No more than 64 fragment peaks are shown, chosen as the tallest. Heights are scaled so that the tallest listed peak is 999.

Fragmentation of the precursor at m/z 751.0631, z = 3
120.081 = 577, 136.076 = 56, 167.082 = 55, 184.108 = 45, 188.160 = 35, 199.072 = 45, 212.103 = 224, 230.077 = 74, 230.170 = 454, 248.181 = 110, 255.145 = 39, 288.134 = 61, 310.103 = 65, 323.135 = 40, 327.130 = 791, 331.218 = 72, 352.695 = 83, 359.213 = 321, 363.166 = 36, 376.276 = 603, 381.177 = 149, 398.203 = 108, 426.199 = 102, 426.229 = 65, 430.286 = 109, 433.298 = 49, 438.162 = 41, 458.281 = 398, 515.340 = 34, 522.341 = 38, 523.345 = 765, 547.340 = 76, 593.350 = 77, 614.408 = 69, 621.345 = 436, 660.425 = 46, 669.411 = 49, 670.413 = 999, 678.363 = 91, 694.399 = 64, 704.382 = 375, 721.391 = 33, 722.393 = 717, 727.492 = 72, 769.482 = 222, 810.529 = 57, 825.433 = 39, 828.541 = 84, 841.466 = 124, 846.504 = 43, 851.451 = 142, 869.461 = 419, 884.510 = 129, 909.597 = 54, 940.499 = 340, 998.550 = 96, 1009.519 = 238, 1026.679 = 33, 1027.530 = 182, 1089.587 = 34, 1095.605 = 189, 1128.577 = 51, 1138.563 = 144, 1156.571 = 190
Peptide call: [+229.1629]-EVYTFASEPNDVFFK[+229.1629]
Confidence: 0.99
Calculated monoisotopic mass: 2250.1614 Da; Precursor mass error: +2.7 ppm; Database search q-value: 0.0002; Source protein: Collagen alpha-3(VI) chain (COL6A3, P12111); Taxon: Homo sapiens
Annotated peaks: 120.081 -> imm(F), 136.076 -> imm(Y), 184.108 -> internal PN-28, 212.103 -> internal PN, 230.077 -> internal ND, 230.170 -> intact tag, 327.130 -> internal PND, 331.218 -> a1, 359.213 -> b1, 376.276 -> y1, 426.199 -> internal PNDV, 430.286 -> a2, 458.281 -> b2, 523.345 -> y2, 593.350 -> a3, 621.345 -> b3, 670.413 -> y3, 694.399 -> a4, 704.382 -> b4-18, 722.393 -> b4, 769.482 -> y4, 841.466 -> a5, 851.451 -> b5-18, 869.461 -> b5, 884.510 -> y5, 940.499 -> b6, 998.550 -> y6, 1009.519 -> b7-18, 1027.530 -> b7, 1095.605 -> y7, 1128.577 -> a8, 1138.563 -> b8-18, 1156.571 -> b8

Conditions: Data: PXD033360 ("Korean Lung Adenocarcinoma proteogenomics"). The biological source of the sample is Homo sapiens. Experimental condition: material: lung tissue; clinical group: never-smoker lung adenocarcinoma without EGFR or ALK alteration; extract: tryptic peptides, high-pH reversed-phase fraction, global proteome; fraction: 16. Proteins were cut into peptides with trypsin. The mass spectrometer used was Q Exactive, with HCD as the fragmentation method.